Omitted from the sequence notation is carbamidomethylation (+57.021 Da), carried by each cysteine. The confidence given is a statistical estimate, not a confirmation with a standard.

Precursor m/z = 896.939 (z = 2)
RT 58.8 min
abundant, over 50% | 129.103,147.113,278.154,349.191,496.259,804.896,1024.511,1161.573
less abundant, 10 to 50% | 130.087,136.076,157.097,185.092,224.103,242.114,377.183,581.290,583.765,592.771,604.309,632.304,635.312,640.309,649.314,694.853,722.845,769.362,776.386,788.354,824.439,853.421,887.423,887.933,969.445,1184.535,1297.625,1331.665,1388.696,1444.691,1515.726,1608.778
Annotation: 147.113 -> y1 | 278.154 -> y2 | 349.191 -> y3 | 496.259 -> y4 | 824.439 -> y8 | 1024.511 -> y10 | 1161.573 -> y11 | 581.290 -> y11^2+ | 1388.696 -> y14 | 694.853 -> y14^2+ | 776.386 -> y15^2+ | 1608.778 -> y16 | 804.896 -> y16^2+ | 853.421 -> y17^2+ | 185.092 -> b2 | 242.114 -> b3 | 632.304 -> b7 | 769.362 -> b8 | 969.445 -> b10 | 1184.535 -> b13 | 592.771 -> b13^2+ | 1297.625 -> b14 | 649.314 -> b14^2+ | 1444.691 -> b15 | 722.845 -> b15^2+ | 1515.726 -> b16 | 129.103 -> y1-H2O | 130.087 -> y1-NH3 | 224.103 -> b3-H2O | 583.765 -> b13-H2O^2+ | 640.309 -> b14-H2O^2+ | 157.097 -> a2 | 604.309 -> a7 | 887.933 -> precursor-H2O^2+ | 136.076 -> immonium Y
Assignment: SPGYGGLHEAGGTLFAMK
Match probability: 0.99
Could also be: none
Modifications: none | Molecular formula: C80H121N21O24S | Theoretical neutral mass: 1791.8614 Da | Matched intensity: 91% | Bond coverage: 12 of 17 | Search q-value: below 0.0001 | From protein: prolyl oligopeptidase (MXAN_3129, Q1D7P1) | Residues the ladder does not order: G5-L7, E9-A10, G11-T13

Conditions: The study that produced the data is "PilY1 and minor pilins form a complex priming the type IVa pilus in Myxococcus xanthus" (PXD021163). Material from Myxococcus xanthus DK 1622 was analysed. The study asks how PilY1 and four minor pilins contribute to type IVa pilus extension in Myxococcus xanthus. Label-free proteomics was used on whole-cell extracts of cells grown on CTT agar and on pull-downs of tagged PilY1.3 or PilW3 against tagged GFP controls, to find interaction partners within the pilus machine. Sample details: strain: DK1622 derivative. The peptides result from digestion with trypsin. MS used: Q Exactive.